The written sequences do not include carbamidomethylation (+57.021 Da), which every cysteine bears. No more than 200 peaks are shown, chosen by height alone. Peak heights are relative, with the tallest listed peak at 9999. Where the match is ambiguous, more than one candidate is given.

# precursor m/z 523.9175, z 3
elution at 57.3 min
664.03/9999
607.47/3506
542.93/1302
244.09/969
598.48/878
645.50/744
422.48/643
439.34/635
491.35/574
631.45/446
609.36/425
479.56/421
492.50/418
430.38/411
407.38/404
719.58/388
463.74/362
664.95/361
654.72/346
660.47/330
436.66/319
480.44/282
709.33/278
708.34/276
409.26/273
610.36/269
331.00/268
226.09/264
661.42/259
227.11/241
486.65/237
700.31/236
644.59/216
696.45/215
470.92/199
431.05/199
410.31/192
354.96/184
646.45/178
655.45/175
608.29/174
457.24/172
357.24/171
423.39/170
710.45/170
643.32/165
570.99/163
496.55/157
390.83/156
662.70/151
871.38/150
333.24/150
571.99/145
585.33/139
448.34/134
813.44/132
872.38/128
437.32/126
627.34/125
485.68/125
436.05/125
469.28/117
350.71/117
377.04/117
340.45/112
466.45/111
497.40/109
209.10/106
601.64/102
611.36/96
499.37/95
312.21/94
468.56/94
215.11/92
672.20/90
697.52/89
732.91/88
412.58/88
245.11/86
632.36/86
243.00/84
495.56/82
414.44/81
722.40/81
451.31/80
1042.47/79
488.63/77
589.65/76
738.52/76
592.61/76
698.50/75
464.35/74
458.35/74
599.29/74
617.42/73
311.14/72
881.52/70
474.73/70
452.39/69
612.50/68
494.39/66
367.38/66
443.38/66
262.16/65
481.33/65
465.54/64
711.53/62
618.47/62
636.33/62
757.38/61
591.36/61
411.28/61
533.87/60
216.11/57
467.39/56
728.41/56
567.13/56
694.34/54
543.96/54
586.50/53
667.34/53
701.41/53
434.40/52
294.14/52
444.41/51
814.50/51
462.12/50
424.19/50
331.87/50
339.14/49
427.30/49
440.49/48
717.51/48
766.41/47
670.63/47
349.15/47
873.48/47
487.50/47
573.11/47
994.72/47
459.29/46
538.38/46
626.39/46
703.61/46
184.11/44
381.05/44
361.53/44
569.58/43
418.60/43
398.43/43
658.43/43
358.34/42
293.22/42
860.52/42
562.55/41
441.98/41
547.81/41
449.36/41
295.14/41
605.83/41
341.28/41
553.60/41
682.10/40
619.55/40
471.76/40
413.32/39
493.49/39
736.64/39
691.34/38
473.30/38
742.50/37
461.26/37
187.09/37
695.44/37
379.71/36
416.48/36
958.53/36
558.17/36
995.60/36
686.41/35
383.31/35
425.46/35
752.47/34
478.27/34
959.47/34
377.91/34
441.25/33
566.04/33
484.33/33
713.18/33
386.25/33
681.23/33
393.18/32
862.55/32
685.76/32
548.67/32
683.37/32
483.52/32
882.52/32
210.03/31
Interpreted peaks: 700.31 y6, 407.38 y7²⁺, 463.74 y8²⁺, 542.93 y10²⁺, 607.47 y11²⁺, 664.03 y12²⁺, 244.09 b2, 598.48 y11-H2O²⁺, 226.09 b2-H2O, 701.41 y6 M+1
Ranked matches:
* DQLESALIDHN[+0.9840]GEK, firm
Formula: C65H104N18O27
Calculated mass: 1568.7318 Da
Precursor error: -0.7 ppm
Bonds covered: 6 of 13
Source protein: Thioredoxin reductase (trxB, Q601C1)
Organism: Mesomycoplasma hyopneumoniae
Measured neutral mass: 1568.731 Da

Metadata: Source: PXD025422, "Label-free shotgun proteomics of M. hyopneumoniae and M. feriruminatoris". Organisms in this study: Mesomycoplasma hyopneumoniae 232 and Mycoplasma feriruminatoris. Experimental condition: strain: 232; material: cells; medium: Hayflick medium without glucose with 0.5% sodium pyruvate; time: 48 h growth. Protein digestion was performed with trypsin. Fragment spectra were generated by CID and measured on LTQ Orbitrap Velos. Fragments were measured at unit resolution, so match them within 0.5 m/z.